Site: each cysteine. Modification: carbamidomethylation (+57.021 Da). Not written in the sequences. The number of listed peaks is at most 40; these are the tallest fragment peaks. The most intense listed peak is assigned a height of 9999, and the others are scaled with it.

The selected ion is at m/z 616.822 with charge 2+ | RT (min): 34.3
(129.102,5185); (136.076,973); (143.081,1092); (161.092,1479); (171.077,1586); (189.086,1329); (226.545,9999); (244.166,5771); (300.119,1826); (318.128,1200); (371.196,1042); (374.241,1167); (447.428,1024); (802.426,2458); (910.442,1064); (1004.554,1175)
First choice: TSELSTIAADPK (90%)
PTMs: none | Chemical formula: C52H89N13O21 | Monoisotopic mass: 1231.6296 Da | Backbone bonds with an ion: 4 of 11 | Precursor neutral mass: 1231.629 Da | Residues whose order the peaks leave open: T1-S2, S5-D10, P11-K12
Peak labels:
| m/z | ion |
|---|---|
| 244.166 | y2 |
| 129.102 | y1-H2O |
| 802.426 | y8 |
| 300.119 | b3-H2O |
| 171.077 | b2-H2O |
| 161.092 | a2 |
| 189.086 | b2 |
| 318.128 | b3 |
| 143.081 | int. AA |

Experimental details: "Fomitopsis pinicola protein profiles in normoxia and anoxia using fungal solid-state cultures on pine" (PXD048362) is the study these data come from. Sample organism: Fomitopsis pinicola. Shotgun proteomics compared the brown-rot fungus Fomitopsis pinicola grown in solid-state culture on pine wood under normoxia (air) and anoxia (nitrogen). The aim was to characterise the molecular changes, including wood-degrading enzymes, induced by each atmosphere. Digestion was done with trypsin. Spectrometer: Orbitrap Exploris 480.